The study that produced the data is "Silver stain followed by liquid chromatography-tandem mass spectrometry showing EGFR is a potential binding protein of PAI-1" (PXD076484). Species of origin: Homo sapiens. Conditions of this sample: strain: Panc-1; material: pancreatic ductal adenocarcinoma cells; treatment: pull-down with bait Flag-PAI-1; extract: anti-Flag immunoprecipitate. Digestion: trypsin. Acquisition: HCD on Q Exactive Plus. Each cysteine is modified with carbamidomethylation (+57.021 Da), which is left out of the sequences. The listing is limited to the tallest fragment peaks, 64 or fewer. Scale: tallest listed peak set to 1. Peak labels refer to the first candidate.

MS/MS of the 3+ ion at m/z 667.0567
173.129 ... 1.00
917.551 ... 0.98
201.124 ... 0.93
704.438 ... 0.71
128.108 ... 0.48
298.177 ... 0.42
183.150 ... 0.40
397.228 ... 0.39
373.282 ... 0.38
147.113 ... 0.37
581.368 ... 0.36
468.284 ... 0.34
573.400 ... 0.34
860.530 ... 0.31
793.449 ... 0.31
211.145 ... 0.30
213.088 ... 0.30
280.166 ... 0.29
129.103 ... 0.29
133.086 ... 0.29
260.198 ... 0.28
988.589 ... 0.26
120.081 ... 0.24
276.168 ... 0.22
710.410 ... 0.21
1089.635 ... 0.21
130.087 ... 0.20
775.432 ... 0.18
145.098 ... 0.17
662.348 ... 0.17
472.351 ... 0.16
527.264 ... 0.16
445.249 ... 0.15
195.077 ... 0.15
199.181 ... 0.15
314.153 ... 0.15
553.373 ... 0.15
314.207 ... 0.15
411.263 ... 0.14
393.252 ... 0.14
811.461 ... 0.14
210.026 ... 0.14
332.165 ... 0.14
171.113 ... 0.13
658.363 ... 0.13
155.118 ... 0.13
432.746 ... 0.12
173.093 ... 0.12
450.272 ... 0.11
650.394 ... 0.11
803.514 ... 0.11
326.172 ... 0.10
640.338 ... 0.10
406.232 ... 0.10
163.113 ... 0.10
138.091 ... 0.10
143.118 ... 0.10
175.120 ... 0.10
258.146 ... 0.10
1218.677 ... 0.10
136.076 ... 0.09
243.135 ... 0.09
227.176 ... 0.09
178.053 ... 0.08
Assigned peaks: 147.113: y1, 260.198: y2, 373.282: y3, 472.351: y4, 573.400: y5, 704.438: y6, 803.514: y7, 860.530: y8, 917.551: y9, 988.589: y10, 1089.635: y11, 1218.677: y12, 201.124: b2, 298.177: b3, 411.263: b4, 129.103: y1-H2O, 130.087: y1-NH3, 450.272: y9-H2O²⁺, 280.166: b3-H2O, 393.252: b4-H2O, 650.394: b7-H2O, 173.129: a2, 143.118: LG-CO internal, 145.098: TA-CO internal, 171.113: LG internal, 173.093: TA internal, 183.150: PL-CO internal, 199.181: LI-CO internal, 211.145: PL internal, 227.176: LI internal, 243.135: IE internal, 258.146: SLG internal, 314.153: VMT-H2O internal, 314.207: LSL internal, 332.165: VMT internal, 445.249: MTVL internal, 468.284: PLSLG internal, 581.368: PLSLGI internal
Putative IDs:
- VTPLSLGIETAGGVMTVLIK	high
Modifications: none
Chemical formula: C90H159N21O27S
Theoretical neutral mass: 1998.1435 Da
Share of listed intensity explained: 70%
Cleavages seen: 15 of 19
Protein: Heat shock cognate 71 kDa protein (HSPA8, P11142)
Residues: 396-415
Taxon: Homo sapiens
Neutral mass: 1998.148 Da
Peptide ends: one end was not made by the enzyme
Residues whose order the peaks leave open: V1-T2, S5-I8